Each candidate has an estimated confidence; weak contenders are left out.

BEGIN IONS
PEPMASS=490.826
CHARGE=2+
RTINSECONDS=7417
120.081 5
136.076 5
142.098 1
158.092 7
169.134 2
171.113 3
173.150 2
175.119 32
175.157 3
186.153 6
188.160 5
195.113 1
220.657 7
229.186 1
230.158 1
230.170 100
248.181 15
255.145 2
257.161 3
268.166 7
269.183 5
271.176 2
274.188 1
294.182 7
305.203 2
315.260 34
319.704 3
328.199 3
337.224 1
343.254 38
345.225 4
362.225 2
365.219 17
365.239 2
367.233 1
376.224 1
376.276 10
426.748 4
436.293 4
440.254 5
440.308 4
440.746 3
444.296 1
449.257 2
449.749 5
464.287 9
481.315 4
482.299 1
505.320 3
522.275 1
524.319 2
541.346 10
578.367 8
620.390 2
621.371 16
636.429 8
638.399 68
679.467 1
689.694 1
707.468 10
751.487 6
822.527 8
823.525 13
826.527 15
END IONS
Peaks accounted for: 175.12 y1; 274.19 y2; 345.23 y3; 444.30 y4; 541.35 y5; 271.18 y5^2; 638.40 y6; 319.70 y6^2; 343.25 b1; 440.31 b2; 636.43 b4; 707.47 b5; 158.09 y1-NH3; 257.16 y2-NH3; 328.20 y3-NH3; 524.32 y5-NH3; 621.37 y6-NH3; 315.26 a1; 679.47 a5; 171.11 internal VA; 195.11 internal PP; 268.17 internal PVA; 294.18 internal PPV; 365.22 internal PPVA; 367.23 internal PVAV; 464.29 internal PPVAV; 230.17 cleaved tag
Proposed sequence: (+229.16)-IPPVAVR
Est. probability: 95%
Competing matches: (+229.16)-LPPVAVR - 5%
Mods: a TMT 6/10/11-plex tag on the N-terminus; Monoisotopic mass: 979.6381 Da; Explained intensity: 70%; Bonds covered: 6 of 6; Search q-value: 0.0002; Stretches of unproven order: none

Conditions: Sample species: Homo sapiens. The sample: material: lung tissue; clinical group: never-smoker lung adenocarcinoma without EGFR or ALK alteration; extract: tryptic peptides, high-pH reversed-phase fraction, global proteome; fraction: 16. Enzymatic digestion was performed using trypsin. MS2 spectra: HCD, acquired on Q Exactive.